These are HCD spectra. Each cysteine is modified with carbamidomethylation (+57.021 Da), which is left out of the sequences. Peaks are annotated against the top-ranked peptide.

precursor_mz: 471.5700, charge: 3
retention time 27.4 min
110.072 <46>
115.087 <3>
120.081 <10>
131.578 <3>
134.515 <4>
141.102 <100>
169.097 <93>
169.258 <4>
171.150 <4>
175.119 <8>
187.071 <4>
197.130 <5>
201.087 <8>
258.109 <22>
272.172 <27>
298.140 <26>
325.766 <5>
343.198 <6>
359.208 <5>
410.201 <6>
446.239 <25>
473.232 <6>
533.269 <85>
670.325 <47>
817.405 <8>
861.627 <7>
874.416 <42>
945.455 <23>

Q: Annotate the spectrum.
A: H immonium = 110.072, F immonium = 120.081, a2 = 141.102, b2 = 169.097, y1 = 175.119, internal EG = 187.071, internal AE = 201.087, internal AEG = 258.109, y2 = 272.172, b3 = 298.140, y3 = 359.208, y4 = 446.239, y9++ = 473.232, y5 = 533.269, y6 = 670.325, y8 = 874.416, y9 = 945.455

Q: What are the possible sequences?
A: PAEGLAGFHSSSPR, probability 0.99

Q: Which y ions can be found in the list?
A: y1, y2, y3, y4, y5, y6, y8 and y9.